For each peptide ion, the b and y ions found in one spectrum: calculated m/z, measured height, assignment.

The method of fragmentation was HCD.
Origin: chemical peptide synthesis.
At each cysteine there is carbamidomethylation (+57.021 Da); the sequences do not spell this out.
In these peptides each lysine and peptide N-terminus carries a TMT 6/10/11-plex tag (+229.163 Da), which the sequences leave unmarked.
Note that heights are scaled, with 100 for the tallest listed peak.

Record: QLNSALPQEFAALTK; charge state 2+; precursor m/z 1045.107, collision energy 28
358.229 20 b1
376.276 18 y1
471.313 16 b2
477.323 22 y2
585.356 13 b3
590.407 13 y3
617.356 2 y9++
661.445 12 y4
672.388 10 b4
732.482 8 y5
743.425 34 b5
856.509 100 b6
866.496 1 y14++
879.550 11 y6
1008.593 4 y7
1081.620 3 b8
1210.663 5 b9
1233.704 61 y9
1346.788 8 y10
1357.731 2 b10
1417.825 3 y11
1428.768 3 b11
1499.806 2 b12
1504.857 3 y12
1612.890 3 b13
1618.900 4 y13
1713.937 1 b14
1731.984 2 y14

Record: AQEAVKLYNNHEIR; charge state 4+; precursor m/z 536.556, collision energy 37
175.119 15 y1
277.656 18 y4++
288.203 26 y2
301.207 8 b1
334.677 8 y5++
391.699 3 y6++
417.246 22 y3
429.266 16 b2
473.230 1 y7++
543.340 100 b6++
554.305 16 y4
558.308 31 b3
576.326 1 b11+++
599.882 36 b7++
619.340 3 b12+++
629.346 24 b4
668.347 11 y5
681.413 9 b8++
708.401 7 y9++
728.414 4 b5
738.435 8 b9++
757.936 1 y10++
782.390 11 y6
795.456 7 b10++
945.454 4 y7
1058.538 1 y8

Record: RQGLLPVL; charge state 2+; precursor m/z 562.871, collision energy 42
132.102 6 y1
231.170 14 y2
328.223 27 y3
342.721 49 b4++
386.271 12 b1
399.263 63 b5++
441.307 2 y4
447.790 100 b6++
497.324 14 b7++
514.330 2 b2
571.351 14 b3
684.435 46 b4
739.471 1 y7
797.519 41 b5
993.641 1 b7